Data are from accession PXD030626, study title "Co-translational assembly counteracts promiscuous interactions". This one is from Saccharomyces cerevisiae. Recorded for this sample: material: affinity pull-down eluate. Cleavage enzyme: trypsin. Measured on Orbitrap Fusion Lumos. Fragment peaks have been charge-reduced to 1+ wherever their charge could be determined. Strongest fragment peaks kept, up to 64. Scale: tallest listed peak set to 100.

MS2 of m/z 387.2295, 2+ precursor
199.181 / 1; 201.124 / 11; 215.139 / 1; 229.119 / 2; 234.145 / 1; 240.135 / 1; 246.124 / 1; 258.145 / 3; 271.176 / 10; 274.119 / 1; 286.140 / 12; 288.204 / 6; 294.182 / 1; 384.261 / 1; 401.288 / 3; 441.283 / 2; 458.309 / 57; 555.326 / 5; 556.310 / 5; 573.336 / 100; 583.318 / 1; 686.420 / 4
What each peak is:
mz,ion
288.20,y2 +IR
401.29,y3 +L
458.31,y4 +G
573.34,y5 +D
686.42,y6 +L
201.12,b2 +SL
271.18,y2-NH3
384.26,y3-NH3
441.28,y4-NH3
555.33,y5-H2O
556.31,y5-NH3
229.12,int LD
286.14,int LDG
Plausible peptides: {"SLDGLIR": "99%"}
Mods: none
Calculated mass: 772.4443 Da
Bond coverage: 5 of 6
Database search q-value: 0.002
Protein: Rhomboid-type serine protease 2 (RBD2, Q12270)
Position in protein: 212-218
Precursor neutral mass: 772.444 Da